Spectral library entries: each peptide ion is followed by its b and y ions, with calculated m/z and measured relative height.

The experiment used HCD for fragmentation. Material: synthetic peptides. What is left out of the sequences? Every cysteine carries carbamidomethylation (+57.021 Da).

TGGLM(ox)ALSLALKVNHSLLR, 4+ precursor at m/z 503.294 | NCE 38
[159.0764, 30%] = b(2)
[175.1190, 44%] = y(1)
[216.0979, 33%] = b(3)
[288.2030, 10%] = y(2)
[313.1927, 7%] = y(5)^2+
[329.1819, 16%] = b(4)
[370.2141, 8%] = y(6)^2+
[401.2871, 15%] = y(3)
[419.7483, 13%] = y(7)^2+
[476.2173, 13%] = b(5)
[483.7958, 46%] = y(8)^2+
[488.3191, 48%] = y(4)
[540.3378, 36%] = y(9)^2+
[547.2545, 16%] = b(6)
[575.8564, 38%] = y(10)^2+
[625.3780, 33%] = y(5)
[632.3984, 18%] = y(11)^2+
[675.9144, 38%] = y(12)^2+
[732.4565, 11%] = y(13)^2+
[739.4210, 82%] = y(6)
[767.9750, 8%] = y(14)^2+
[838.4894, 100%] = y(7)
[841.4927, 2%] = y(15)^2+
[966.5844, 49%] = y(8)
[1079.6683, 21%] = y(9)
[1150.7054, 15%] = y(10)
[1350.8217, 3%] = y(12)

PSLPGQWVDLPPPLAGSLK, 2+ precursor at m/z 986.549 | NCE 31
[147.1128, 3%] = y(1)
[185.0921, 7%] = b(2)
[260.1969, 2%] = y(2)
[298.1761, 4%] = b(3)
[347.2289, 2%] = y(3)
[395.2289, 1%] = b(4)
[404.2504, 6%] = y(4)
[475.2875, 6%] = y(5)
[580.3090, 4%] = b(6)
[685.4243, 9%] = y(7)
[766.3882, 3%] = b(7)
[782.4771, 25%] = y(8)
[837.9643, 8%] = y(16)^2+
[865.4567, 3%] = b(8)
[879.5298, 100%] = y(9)
[894.5063, 3%] = y(17)^2+
[980.4836, 4%] = b(9)
[992.6139, 15%] = y(10)
[1093.5676, 3%] = b(10)
[1107.6409, 16%] = y(11)
[1206.7092, 13%] = y(12)
[1392.7886, 9%] = y(13)
[1577.8687, 2%] = y(15)
[1674.9214, 3%] = y(16)

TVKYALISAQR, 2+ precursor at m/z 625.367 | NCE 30
[175.1190, 5%] = y(1)
[201.1234, 10%] = b(2)
[303.1775, 2%] = y(2)
[329.2183, 5%] = b(3)
[374.2146, 4%] = y(3)
[461.2467, 23%] = y(4)
[492.2816, 18%] = b(4)
[525.3087, 78%] = y(9)^2+
[563.3188, 7%] = b(5)
[574.3307, 28%] = y(5)
[574.8430, 4%] = y(10)^2+
[676.4028, 6%] = b(6)
[687.4148, 35%] = y(6)
[758.4519, 76%] = y(7)
[789.4869, 2%] = b(7)
[921.5153, 100%] = y(8)
[1049.6102, 31%] = y(9)

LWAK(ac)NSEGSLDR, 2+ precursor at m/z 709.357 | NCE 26
[175.1190, 6%] = y(1)
[290.1459, 5%] = y(2)
[300.1707, 47%] = b(2)
[371.2078, 10%] = b(3)
[403.2299, 3%] = y(3)
[490.2620, 4%] = y(4)
[524.2569, 8%] = y(9)^2+
[541.3133, 9%] = b(4)
[547.2834, 16%] = y(5)
[559.7755, 15%] = y(10)^2+
[652.8151, 27%] = y(11)^2+
[655.3562, 4%] = b(5)
[676.3260, 11%] = y(6)
[742.3882, 2%] = b(6)
[763.3581, 23%] = y(7)
[871.4308, 2%] = b(7)
[877.4010, 51%] = y(8)
[1047.5065, 34%] = y(9)
[1118.5437, 100%] = y(10)
[1304.6229, 3%] = y(11)

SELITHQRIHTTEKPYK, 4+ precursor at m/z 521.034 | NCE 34
[147.1128, 24%] = y(1)
[217.0819, 100%] = b(2)
[268.1656, 1%] = y(4)^2+
[310.1761, 10%] = y(2)
[330.1660, 14%] = b(3)
[407.2289, 46%] = y(3)
[433.7346, 4%] = y(7)^2+
[443.2500, 2%] = b(4)
[513.2793, 30%] = y(12)^3+
[535.3239, 12%] = y(4)
[546.9619, 64%] = y(13)^3+
[584.6566, 43%] = y(14)^3+
[608.3333, 5%] = b(10)^2+
[622.3513, 81%] = y(15)^3+
[636.8566, 7%] = y(10)^2+
[664.3665, 6%] = y(5)
[665.3654, 15%] = y(16)^3+
[681.3566, 2%] = b(6)
[700.8859, 27%] = y(11)^2+
[765.4141, 8%] = y(6)
[769.4153, 26%] = y(12)^2+
[773.9023, 1%] = b(13)^2+
[819.9391, 55%] = y(13)^2+
[837.9497, 1%] = b(14)^2+
[866.4618, 12%] = y(7)
[876.4812, 7%] = y(14)^2+
[886.4761, 2%] = b(15)^2+
[1003.5208, 4%] = y(8)
[1116.6047, 1%] = y(9)